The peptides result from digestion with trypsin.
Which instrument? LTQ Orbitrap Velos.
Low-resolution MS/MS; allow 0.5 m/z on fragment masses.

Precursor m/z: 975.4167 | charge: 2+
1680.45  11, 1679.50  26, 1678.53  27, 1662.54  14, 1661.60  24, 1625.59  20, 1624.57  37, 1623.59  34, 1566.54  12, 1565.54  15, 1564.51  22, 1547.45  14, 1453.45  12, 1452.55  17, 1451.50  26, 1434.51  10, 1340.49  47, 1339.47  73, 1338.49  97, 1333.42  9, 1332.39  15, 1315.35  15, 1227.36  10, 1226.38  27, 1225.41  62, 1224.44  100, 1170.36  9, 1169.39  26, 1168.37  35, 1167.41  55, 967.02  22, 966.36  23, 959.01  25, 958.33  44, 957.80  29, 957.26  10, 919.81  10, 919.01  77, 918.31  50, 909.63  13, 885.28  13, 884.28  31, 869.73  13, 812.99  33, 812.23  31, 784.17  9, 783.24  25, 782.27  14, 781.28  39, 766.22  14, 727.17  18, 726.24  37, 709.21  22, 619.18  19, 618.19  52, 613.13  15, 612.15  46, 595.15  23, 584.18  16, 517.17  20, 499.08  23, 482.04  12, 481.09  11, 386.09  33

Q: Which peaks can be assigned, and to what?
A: y3 +NPR = 386.09 | y4 +M = 517.17 | y5 +T = 618.19 | y6 +Y = 781.28 | y7 +C = 884.28 | y9 +PW = 1167.41 | y10 +G = 1224.44 | y11 +N = 1338.49 | y12 +I = 1451.50 | y13 +D = 1566.54 | y14 +G = 1623.59 | y14++ = 812.23 | y15++ +D = 869.73 | y16++ +P = 918.31 | b5 = 499.08 | b6 +I = 612.15 | b7 +N = 726.24 | b8 +G = 783.24 | b11 +PWC = 1169.39 | b12 +Y = 1332.39 | b14 +TM = 1564.51 | b15 +N = 1678.53 | y12-NH3 = 1434.51 | b5-H2O = 481.09 | b5-NH3 = 482.04 | b6-NH3 = 595.15 | b7-NH3 = 709.21 | b8-NH3 = 766.22 | b12-NH3 = 1315.35 | b14-NH3 = 1547.45 | b15-NH3 = 1661.60 | a6 or y9++ = 584.18 | precursor-H2O++ = 966.36 | b6 iso1 = 613.13 | y5 iso1 = 619.18 | b7 iso1 = 727.17 | y6 iso1 = 782.27 | b8 iso1 = 784.17 | y7 iso1 = 885.28 | y9 iso1 = 1168.37 | b11 iso1 = 1170.36 | y10 iso1 = 1225.41 | b12 iso1 = 1333.42 | y11 iso1 = 1339.47 | y12 iso1 = 1452.55 | b14 iso1 = 1565.54 | y14 iso1 = 1624.57 | b15-NH3 iso1 = 1662.54 | b15 iso1 = 1679.50

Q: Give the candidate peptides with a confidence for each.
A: NPDGDINGPWCYTMNPR
Reliability: 99%

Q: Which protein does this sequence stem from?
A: Apolipoprotein(a) (LPA, P08519), residues 1772 to 1788.